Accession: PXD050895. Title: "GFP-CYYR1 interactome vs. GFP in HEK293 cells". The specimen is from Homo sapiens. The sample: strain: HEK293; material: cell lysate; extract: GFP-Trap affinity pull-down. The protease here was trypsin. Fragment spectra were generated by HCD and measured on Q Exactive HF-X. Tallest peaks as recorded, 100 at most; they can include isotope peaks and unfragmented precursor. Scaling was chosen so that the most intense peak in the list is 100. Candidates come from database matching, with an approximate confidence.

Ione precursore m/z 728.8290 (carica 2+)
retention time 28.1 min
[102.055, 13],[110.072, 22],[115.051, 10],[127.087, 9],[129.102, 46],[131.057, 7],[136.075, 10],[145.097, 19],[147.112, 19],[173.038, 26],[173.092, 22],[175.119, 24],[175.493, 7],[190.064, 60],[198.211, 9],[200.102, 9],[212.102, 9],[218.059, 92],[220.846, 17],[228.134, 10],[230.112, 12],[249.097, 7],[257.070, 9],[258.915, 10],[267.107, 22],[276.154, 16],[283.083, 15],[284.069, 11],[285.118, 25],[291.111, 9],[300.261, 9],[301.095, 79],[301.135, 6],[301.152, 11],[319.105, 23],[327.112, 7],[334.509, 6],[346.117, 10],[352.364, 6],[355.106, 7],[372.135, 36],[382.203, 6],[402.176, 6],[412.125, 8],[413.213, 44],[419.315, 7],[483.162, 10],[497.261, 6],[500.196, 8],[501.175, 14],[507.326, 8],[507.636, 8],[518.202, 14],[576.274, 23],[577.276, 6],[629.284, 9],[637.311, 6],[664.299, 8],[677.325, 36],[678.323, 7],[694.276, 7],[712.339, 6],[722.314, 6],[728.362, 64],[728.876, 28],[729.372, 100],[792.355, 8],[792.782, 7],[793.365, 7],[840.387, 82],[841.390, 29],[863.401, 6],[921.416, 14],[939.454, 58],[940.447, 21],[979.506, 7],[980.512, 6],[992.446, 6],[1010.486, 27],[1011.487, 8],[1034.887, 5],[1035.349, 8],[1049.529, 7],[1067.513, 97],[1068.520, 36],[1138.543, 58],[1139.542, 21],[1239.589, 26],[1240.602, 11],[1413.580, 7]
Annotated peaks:
m/z 147.112: y1+ +K
m/z 276.154: y2+ +E
m/z 413.213: y3+ +H
m/z 576.274: y4+ +Y
m/z 677.325: y5+ +T
m/z 840.387: y6+ +Y
m/z 939.454: y7+ +V
m/z 1010.486: y8+ +A
m/z 1067.513: y9+ +G
m/z 1138.543: y10+ +A
m/z 1239.589: y11+ +T
m/z 218.059: b2+ +NC
m/z 319.105: b3+ +T
m/z 518.202: b6+ +AGA
m/z 129.102: y1-H2O+
m/z 301.095: b3-H2O+
m/z 372.135: b4-H2O+
m/z 500.196: b6-H2O+
m/z 501.175: b6-NH3+
m/z 190.064: a2+
m/z 291.111: a3+
m/z 145.097: internal TA-CO
m/z 173.092: internal TA
m/z 200.102: internal AGA
m/z 212.102: internal TAG-H2O
m/z 228.134: internal GAV
m/z 230.112: internal TAG
m/z 249.097: internal HE-H2O
m/z 267.107: internal HE
m/z 301.152: internal TAGA
m/z 402.176: internal TYH
m/z 102.055: immonium E
m/z 110.072: immonium H
m/z 136.075: immonium Y
m/z 577.276: y4+ isotope
m/z 678.323: y5+ isotope
m/z 841.390: y6+ isotope
m/z 1011.487: y8+ isotope
m/z 1068.520: y9+ isotope
m/z 1139.542: y10+ isotope
m/z 1240.602: y11+ isotope
Proposed sequence: NCTAGAVYTYHEK (almost certain, 99%)
Chemical formula: C63H93N17O21S
Mass error: -1.2 ppm
Explained intensity: 65%
Bond coverage: 11 of 12
Precursor neutral mass: 1455.643 Da